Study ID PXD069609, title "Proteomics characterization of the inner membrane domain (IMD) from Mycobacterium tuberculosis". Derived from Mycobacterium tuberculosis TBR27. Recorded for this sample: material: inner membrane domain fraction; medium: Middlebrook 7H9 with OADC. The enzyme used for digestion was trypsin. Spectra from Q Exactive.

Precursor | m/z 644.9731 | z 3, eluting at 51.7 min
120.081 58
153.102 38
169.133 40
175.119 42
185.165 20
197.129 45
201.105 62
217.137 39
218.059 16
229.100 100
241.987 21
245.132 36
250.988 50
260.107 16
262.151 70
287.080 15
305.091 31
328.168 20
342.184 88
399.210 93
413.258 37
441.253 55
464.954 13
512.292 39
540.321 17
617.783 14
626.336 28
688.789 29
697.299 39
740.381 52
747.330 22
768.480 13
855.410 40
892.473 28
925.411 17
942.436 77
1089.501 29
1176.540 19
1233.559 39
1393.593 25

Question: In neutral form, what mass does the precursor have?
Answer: 1931.897 Da. Working: subtract the proton mass 1.00728 from the m/z, then multiply by 3.

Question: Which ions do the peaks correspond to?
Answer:
mz,ion
120.081,immonium F
169.133,a2
175.119,y1
197.129,b2
201.105,PM-CO internal
217.137,ML-CO internal
218.059,C[Carbamidomethyl]G internal
229.100,PM internal
245.132,ML internal
260.107,VC[Carbamidomethyl] internal
262.151,y2
287.080,C[Carbamidomethyl]GS-H2O internal
305.091,C[Carbamidomethyl]GS internal
328.168,b3
342.184,PML internal
399.210,y3
413.258,a4
441.253,b4
512.292,y4
540.321,b5
626.336,y5
688.789,y12-NH3²⁺
697.299,y12²⁺
740.381,y6
855.410,y7
925.411,y8-NH3
942.436,y8
1089.501,y9
1176.540,y10
1233.559,y11
1393.593,y12

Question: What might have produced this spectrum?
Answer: VPMLVC[Carbamidomethyl]GSFSDNNLHSR
Confidence: confident, 99%

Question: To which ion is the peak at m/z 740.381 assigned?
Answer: That's y6 at m/z 740.381, in other words the last 6 residues (NNLHSR), charge 1+.